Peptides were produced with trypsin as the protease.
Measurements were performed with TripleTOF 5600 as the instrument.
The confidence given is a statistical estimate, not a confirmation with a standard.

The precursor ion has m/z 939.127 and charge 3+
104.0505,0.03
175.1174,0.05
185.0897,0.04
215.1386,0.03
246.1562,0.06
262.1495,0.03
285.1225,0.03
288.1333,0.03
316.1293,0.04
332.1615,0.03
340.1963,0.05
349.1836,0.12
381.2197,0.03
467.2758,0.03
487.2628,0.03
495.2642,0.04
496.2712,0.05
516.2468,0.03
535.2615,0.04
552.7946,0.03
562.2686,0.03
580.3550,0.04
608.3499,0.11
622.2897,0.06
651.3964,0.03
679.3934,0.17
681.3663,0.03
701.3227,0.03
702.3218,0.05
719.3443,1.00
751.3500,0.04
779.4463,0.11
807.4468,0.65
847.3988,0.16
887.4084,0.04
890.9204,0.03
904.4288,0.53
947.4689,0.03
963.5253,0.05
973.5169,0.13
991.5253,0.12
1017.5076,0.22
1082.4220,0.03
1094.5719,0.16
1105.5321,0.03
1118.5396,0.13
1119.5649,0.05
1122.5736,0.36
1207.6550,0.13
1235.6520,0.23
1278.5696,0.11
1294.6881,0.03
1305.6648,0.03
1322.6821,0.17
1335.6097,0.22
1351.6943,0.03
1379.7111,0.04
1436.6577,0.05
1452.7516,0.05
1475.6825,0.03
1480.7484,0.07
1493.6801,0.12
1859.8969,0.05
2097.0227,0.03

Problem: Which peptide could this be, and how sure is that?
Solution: RGPPSLAQPSMISGTGC(+57.02)TLGQPSWSSR
Estimated probability: 99%

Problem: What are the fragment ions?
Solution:
mz,ion
104.0505,Imm-M
175.1174,y1
185.0897,internal PS
215.1386,internal TL
262.1495,y2
316.1293,internal PSM
332.1615,y3-NH3
340.1963,b7++
349.1836,y3
487.2628,b10-H2O++
495.2642,b5
496.2712,b10++
516.2468,internal PSMIS
535.2615,y4
580.3550,a6
608.3499,b6
622.2897,y5
679.3934,b7
701.3227,y6-H2O
702.3218,y6-NH3
719.3443,y6
779.4463,a8
807.4468,b8
847.3988,y7
887.4084,y8-NH3
890.9204,b18-H2O++
904.4288,y8
947.4689,b19-H2O++
973.5169,b10-H2O
991.5253,b10
1017.5076,y9
1094.5719,a11
1105.5321,b11-NH3
1118.5396,y10
1122.5736,b11
1207.6550,a12
1235.6520,b12
1278.5696,y11
1294.6881,a13
1305.6648,b13-NH3
1322.6821,b13
1335.6097,y12
1379.7111,b14
1436.6577,y13
1452.7516,a15
1475.6825,y14-H2O
1480.7484,b15
1493.6801,y14
2097.0227,b21